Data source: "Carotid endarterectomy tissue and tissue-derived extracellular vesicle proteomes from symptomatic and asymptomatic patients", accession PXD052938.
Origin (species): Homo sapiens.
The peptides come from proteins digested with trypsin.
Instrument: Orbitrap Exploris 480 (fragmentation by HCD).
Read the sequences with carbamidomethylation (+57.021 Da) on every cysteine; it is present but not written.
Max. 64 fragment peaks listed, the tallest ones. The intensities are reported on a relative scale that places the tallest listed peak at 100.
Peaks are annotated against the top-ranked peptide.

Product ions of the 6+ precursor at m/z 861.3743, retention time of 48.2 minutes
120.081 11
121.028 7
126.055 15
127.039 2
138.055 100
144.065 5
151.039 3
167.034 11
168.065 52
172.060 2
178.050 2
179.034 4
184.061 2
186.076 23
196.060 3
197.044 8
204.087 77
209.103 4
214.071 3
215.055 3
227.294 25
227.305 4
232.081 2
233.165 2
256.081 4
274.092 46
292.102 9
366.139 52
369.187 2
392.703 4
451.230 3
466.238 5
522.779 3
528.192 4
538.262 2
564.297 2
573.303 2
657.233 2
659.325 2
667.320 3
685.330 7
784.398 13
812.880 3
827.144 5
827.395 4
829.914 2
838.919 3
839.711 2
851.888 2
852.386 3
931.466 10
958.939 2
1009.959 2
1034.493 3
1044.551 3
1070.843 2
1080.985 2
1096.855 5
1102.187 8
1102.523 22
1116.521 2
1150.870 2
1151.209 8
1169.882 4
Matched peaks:
ion	m/z
Imm-F	120.081
HexNAc fragment	138.055
HexNAc fragment	144.065
HexNAc-2H2O	168.065
HexNAc-H2O	186.076
HexNAc	204.087
b2	209.103
NeuAc-H2O	274.092
NeuAc	292.102
HexHexNAc	366.139
b7^2+	392.703
b4	451.230
b8^2+	466.238
b9^2+	522.779
Hex2HexNAc	528.192
b5	538.262
b10-H2O^2+	564.297
b10^2+	573.303
HexHexNAcNeuAc	657.233
b12^2+	659.325
b6-H2O	667.320
b6	685.330
b7	784.398
b8	931.466
Y0^3+	1034.493
b9	1044.551
Y1^3+	1102.187
Y1^3+ isotope	1102.523
Y1+Fuc^3+	1150.870
Y1+Fuc^3+ isotope	1151.209
Y2^3+	1169.882
Shortlist: {"HAELSFVFLTDGVTGN[+2059.7349]DSLHESAHSM[+15.9949]RK picked at isotope +2": "90%"}
PTMs: an N-glycan of composition HexNAc4Hex5Fuc1NeuAc1 on N16 and oxidation on M26
Chemical formula: C212H334N44O102S
Theoretical neutral mass: 5160.2022 Da
Share of listed intensity explained: 78%
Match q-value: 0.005
Taxon: Homo sapiens
Order not shown by the fragments: H1-A2, E3-L4, D11-G12, V13-K28